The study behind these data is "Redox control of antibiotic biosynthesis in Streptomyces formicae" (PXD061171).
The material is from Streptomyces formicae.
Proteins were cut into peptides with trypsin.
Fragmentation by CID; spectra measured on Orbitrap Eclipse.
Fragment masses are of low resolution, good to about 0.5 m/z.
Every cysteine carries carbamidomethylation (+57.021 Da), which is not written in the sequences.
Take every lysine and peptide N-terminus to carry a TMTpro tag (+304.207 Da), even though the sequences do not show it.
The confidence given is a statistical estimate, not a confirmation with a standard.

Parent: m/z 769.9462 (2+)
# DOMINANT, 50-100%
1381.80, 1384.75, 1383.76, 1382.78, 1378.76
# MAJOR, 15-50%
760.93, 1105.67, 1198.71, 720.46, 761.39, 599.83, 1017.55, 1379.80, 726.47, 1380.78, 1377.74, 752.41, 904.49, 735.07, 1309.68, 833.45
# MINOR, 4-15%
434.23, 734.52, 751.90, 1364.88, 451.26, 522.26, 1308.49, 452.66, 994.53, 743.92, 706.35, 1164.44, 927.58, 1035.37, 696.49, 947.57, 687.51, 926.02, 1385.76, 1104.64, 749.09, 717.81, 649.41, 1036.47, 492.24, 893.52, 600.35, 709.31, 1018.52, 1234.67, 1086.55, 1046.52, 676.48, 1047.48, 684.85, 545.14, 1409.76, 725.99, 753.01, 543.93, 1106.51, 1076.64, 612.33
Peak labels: 522.26 y4, 706.35 y6, 947.57 y8, 1105.67 y10, 434.23 b1, 720.46 b4, 833.45 b5, 904.49 b6, 1017.55 b7, 1104.64 b8, 1364.88 b10, 1086.55 b8-H2O, 1234.67 b9-NH3, 1076.64 a8, 760.93 parent-H2O²⁺, 1106.51 y10 iso1
Possible identities:
#1 ESAQIALSFLR (0.99)
Chemical formula: C63[13C]7H116N16[15N]2O20 | Theoretical neutral mass: 1537.8789 Da | Mass error: -0.7 ppm | Share of listed intensity explained: 25% | Bonds covered: 8 of 10 | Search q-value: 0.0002 | Source protein: Lon protease (lon, A0ABY3WGJ4) | Location: 658-668 | Order not shown by the fragments: S2-A3, F9-L10